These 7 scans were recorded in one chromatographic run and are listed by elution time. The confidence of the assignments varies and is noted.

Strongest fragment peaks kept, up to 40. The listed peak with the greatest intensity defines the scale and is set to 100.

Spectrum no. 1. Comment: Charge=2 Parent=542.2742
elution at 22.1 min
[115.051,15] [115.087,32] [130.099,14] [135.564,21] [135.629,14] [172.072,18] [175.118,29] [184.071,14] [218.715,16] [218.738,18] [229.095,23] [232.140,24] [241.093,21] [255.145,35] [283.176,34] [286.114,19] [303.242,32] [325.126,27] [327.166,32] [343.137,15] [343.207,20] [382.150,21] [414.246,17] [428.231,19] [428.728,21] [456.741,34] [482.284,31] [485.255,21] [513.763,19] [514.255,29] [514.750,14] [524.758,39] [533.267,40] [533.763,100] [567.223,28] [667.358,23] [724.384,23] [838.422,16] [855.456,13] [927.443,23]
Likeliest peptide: GGGGGGGGGAPR[Methyl]GR [0.85]
Calculated mass: 1082.5330 Da
Share of listed intensity explained: 56%
From protein: Serine/arginine-rich splicing factor 1 (SRSF1, Q07955)
Assignments: 115.051 = b2, 172.072 = b3, 175.118 = y1, 229.095 = b4, 232.140 = y2, 286.114 = b5, 325.126 = b6-H2O, 343.137 = b6, 382.150 = b7-H2O, 428.231 = y10++, 456.741 = y11++, 482.284 = y4-NH3, 485.255 = y12++, 513.763 = y13++, 533.267 = parent-H2O++, 533.763 = parent-NH3++, 567.223 = b10-H2O, 667.358 = y7-NH3, 724.384 = y8-NH3, 838.422 = y10-NH3, 855.456 = y10

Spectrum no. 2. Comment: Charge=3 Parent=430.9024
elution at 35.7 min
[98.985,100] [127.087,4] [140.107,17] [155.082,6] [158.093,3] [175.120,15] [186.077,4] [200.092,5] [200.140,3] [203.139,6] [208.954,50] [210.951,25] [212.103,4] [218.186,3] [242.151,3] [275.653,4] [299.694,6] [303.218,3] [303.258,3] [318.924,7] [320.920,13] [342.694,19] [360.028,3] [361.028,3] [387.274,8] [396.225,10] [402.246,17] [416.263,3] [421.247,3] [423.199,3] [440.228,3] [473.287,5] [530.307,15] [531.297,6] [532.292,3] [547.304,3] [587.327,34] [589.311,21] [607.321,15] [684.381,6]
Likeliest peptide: [Propionyl]-KGPGPGGPGGAGVAR [0.50]; K[Propionyl]GPGPGGPGGAGVAR [0.35]
Localization is not certain.
From protein: Neurogranin (NRGN, Q92686)
Assignments (top candidate): 158.093 = y1-NH3, 175.120 = y1, 212.103 = int(GPG), 242.151 = b2, 275.653 = b6++, 342.694 = y8++, 396.225 = b4, 402.246 = y4, 423.199 = int(PGGPGG), 473.287 = y5, 530.307 = y6, 532.292 = b6-H2O, 587.327 = y7, 589.311 = b7-H2O, 607.321 = b7, 684.381 = y8

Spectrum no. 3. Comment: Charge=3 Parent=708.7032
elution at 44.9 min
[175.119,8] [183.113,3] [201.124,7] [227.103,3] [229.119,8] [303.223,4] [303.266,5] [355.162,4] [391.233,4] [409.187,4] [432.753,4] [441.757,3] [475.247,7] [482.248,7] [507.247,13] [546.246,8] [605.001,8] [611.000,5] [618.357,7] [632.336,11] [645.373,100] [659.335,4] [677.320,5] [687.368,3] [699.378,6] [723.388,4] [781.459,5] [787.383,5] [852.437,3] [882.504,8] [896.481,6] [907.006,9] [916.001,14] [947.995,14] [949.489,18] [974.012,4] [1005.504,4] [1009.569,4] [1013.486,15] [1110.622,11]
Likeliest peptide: IDPTREK[Propionyl]LTPEQLHSM[Oxidation]R isolated at M+1 [0.90]
Calculated mass: 2122.0841 Da
Share of listed intensity explained: 50%
From protein: Cytochrome c oxidase assembly factor 3 homolog, mitochondrial (COA3, Q9Y2R0)
Assignments: 175.119 = y1, 201.124 = a2, 229.119 = b2, 355.162 = int(PEQ), 409.187 = y3, 475.247 = y8-CH4SO++, 482.248 = y4-CH4SO, 507.247 = y8++, 546.246 = y4, 632.336 = y15+++, 659.335 = y5, 723.388 = y6-CH4SO, 781.459 = int(PTREK[Propionyl]L), 787.383 = y6, 852.437 = y7-CH4SO, 896.481 = b7, 916.001 = y15-CH4SO++, 947.995 = y15++, 949.489 = y8-CH4SO, 1005.504 = y16++, 1009.569 = b8, 1013.486 = y8, 1110.622 = b9

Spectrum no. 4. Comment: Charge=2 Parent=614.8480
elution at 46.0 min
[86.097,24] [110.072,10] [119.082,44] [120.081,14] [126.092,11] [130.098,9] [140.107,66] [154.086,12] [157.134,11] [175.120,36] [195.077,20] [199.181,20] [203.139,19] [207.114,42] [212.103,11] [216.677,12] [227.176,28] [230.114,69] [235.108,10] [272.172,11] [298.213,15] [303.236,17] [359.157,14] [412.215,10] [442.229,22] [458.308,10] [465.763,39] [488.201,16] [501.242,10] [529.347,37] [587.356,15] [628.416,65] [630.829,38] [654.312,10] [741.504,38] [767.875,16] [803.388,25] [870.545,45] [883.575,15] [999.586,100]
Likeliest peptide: TQEEIVAK[Propionyl]VR [0.90]
Calculated mass: 1227.6823 Da
Share of listed intensity explained: 45%
From protein: Protein disulfide-isomerase A4 (PDIA4, P13667)
Assignments: 86.097 = Imm-L/I, 175.120 = y1, 212.103 = b2-H2O, 230.114 = b2, 359.157 = b3, 458.308 = y3, 488.201 = b4, 529.347 = y4, 628.416 = y5, 741.504 = y6, 870.545 = y7, 999.586 = y8

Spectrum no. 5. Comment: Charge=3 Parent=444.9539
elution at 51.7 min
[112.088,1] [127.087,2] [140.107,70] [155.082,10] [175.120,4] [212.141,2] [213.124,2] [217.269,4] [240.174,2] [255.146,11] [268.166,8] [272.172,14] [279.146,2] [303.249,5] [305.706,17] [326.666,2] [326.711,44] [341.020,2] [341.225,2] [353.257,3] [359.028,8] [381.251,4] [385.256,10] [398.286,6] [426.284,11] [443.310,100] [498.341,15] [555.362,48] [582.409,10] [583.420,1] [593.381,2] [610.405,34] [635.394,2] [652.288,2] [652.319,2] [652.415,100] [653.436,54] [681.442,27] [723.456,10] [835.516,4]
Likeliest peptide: RVGLK[Propionyl]APGIIPR [0.90]
Calculated mass: 1331.8401 Da
Share of listed intensity explained: 60%
From protein: ATP synthase F(1) complex subunit alpha, mitochondrial (ATP5F1A, P25705)
Assignments: 112.088 = Imm-R-NH3, 127.087 = int(PG-CO), 155.082 = int(PG), 175.120 = y1, 255.146 = y2-NH3, 268.166 = int(PGI), 272.172 = y2, 305.706 = b5++, 326.711 = y6++, 341.225 = b6++, 381.251 = int(PGII), 385.256 = y3, 398.286 = a4, 426.284 = b4, 498.341 = y4, 555.362 = y5, 582.409 = a5, 593.381 = b5-NH3, 610.405 = b5, 635.394 = y6-NH3, 652.415 = y6, 681.442 = b6, 723.456 = y7, 835.516 = b8

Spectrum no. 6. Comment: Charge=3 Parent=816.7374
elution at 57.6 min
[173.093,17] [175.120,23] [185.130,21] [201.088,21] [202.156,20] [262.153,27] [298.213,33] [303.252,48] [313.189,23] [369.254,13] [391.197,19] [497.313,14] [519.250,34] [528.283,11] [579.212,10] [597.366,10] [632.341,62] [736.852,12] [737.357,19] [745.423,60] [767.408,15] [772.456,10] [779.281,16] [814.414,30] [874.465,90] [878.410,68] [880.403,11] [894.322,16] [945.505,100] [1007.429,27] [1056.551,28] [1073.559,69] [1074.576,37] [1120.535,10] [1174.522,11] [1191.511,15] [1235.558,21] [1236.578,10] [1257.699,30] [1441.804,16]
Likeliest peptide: AEDGENYDIK[Propionyl]K[Propionyl]QAEILQESR [0.90]
Calculated mass: 2447.1816 Da
Share of listed intensity explained: 66%
From protein: Tubulin-specific chaperone A (TBCA, O75347)
Assignments: 173.093 = a2, 175.120 = y1, 201.088 = b2, 262.153 = y2, 298.213 = int(IK[Propionyl]), 313.189 = int(K[Propionyl]Q), 369.254 = int(K[Propionyl]K[Propionyl]), 391.197 = y3, 497.313 = int(K[Propionyl]K[Propionyl]Q), 519.250 = y4, 528.283 = y9-H2O++, 597.366 = int(DIK[Propionyl]K[Propionyl]), 632.341 = y5, 745.423 = y6, 779.281 = b7, 874.465 = y7, 894.322 = b8, 945.505 = y8, 1056.551 = y9-NH3, 1073.559 = y9, 1191.511 = b10, 1257.699 = y10, 1441.804 = y11

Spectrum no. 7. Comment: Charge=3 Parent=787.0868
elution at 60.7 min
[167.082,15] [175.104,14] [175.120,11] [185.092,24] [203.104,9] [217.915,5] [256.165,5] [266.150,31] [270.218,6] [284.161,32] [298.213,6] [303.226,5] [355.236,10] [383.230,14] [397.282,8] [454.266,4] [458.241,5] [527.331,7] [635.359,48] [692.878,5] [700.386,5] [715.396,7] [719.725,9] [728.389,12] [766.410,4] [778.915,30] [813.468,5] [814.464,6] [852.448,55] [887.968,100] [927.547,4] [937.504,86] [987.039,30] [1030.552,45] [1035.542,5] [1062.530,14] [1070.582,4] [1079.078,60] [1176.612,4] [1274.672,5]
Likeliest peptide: TTPSVVAFTADGERLVGMPAK[Propionyl]R [0.85]
Calculated mass: 2358.2366 Da
Share of listed intensity explained: 86%
From protein: Stress-70 protein, mitochondrial (HSPA9, P38646)
Assignments: 175.104 = a2, 175.120 = y1, 185.092 = b2-H2O, 203.104 = b2, 256.165 = int(AK[Propionyl]), 266.150 = int(PSV-H2O), 284.161 = int(PSV), 383.230 = int(PSVV), 454.266 = int(PSVVA), 527.331 = y4, 635.359 = y11++, 692.878 = y12++, 715.396 = y6, 719.725 = y20+++, 728.389 = y13++, 778.915 = y14++, 814.464 = y7, 852.448 = y15++, 887.968 = y16++, 927.547 = y8, 937.504 = y17++, 987.039 = y18++, 1030.552 = y19++, 1079.078 = y20++

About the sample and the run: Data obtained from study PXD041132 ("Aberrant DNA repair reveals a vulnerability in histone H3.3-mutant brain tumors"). This one is from Homo sapiens. Experimental condition: strain: U2OS; material: cells (histone gel bands from total extract). Digestion of the proteins employed trypsin. Mass spectrometer Q Exactive HF, fragmentation HCD.